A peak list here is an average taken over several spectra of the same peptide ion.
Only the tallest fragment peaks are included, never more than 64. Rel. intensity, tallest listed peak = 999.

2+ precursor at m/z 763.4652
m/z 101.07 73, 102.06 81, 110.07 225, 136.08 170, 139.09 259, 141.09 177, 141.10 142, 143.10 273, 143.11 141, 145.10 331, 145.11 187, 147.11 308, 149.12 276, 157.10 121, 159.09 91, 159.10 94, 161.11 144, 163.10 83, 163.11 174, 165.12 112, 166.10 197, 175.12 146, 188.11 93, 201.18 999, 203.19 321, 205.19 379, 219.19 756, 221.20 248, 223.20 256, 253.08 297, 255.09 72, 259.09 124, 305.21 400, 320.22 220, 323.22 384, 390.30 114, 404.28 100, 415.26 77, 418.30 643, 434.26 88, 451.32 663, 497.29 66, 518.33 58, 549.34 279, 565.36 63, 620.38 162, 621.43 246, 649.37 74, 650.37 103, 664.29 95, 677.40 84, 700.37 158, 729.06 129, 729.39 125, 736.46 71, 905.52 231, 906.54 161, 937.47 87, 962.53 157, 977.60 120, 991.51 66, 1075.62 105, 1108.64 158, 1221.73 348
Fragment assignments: y1 451.32, y3 621.43, y4 736.46, y6 906.54, y7 977.60, y8 1108.64, b1 418.30, b2 549.34, b3 620.38, b4 677.40, b6 905.52, b7 962.53, b8 1075.62, a1 390.30, tag ion 305.21
Top candidate: (+304.21)-LMAGLDGIK(+304.21), 99%
Modified residues: an iTRAQ 8-plex tag on the N-terminus and an iTRAQ 8-plex tag on K9
Chemical formula: C54[13C]14H120N16[15N]2O18S
Calculated mass: 1524.9159 Da
Explained intensity: 27%
Species: Escherichia coli

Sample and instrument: Material from Escherichia coli was analysed. Fragmentation mode: HCD.